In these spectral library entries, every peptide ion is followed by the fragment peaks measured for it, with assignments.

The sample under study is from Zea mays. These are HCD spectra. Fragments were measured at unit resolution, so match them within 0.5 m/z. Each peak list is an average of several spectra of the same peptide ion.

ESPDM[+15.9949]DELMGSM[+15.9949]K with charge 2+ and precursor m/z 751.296
[
	{643.50, 100} "y11²⁺"
	{611.52, 99}
	{438.28, 38} "y4"
	{579.47, 32}
	{213.11, 32}
	{510.33, 31}
	{569.40, 31} "y5"
	{129.35, 24}
	{802.45, 23} "b7-H2O"
	{505.29, 22}
	{242.17, 21}
	{475.22, 21}
	{862.52, 20}
	{374.35, 20}
	{733.52, 20}
	{147.11, 20} "y1"
	{1124.50, 19}
	{1009.49, 19}
	{634.52, 19}
	{604.26, 19}
	{926.56, 19} "y8"
	{682.52, 19} "y6"
	{411.23, 18} "b4-H2O"
	{1073.51, 18} "y9"
	{602.55, 18}
	{497.39, 17}
	{618.43, 17}
	{655.41, 16}
	{627.56, 16}
	{587.35, 15}
	{360.17, 15}
	{811.39, 14} "y7"
	{363.27, 14} "y3-H2O"
	{674.41, 14}
	{823.72, 13}
	{1188.63, 13} "y10"
	{294.24, 13} "y2"
	{365.83, 12}
	{175.24, 12}
	{687.28, 12}
	{258.18, 12}
	{135.97, 12}
	{476.25, 12}
	{717.47, 11}
	{381.36, 11} "y3"
	{621.45, 11}
	{570.28, 11} "y5 iso1"
	{185.05, 11}
	{393.37, 11}
	{673.09, 11}
	{506.31, 11}
	{747.60, 10}
	{540.47, 10}
	{593.42, 10}
	{633.38, 10}
	{389.28, 10}
	{217.21, 9} "b2"
	{272.16, 9}
	{186.13, 9}
	{620.33, 9}
	{130.19, 9}
	{790.51, 9}
	{171.24, 9}
	{189.26, 9} "a2"
]
ID confidence: confident, 99%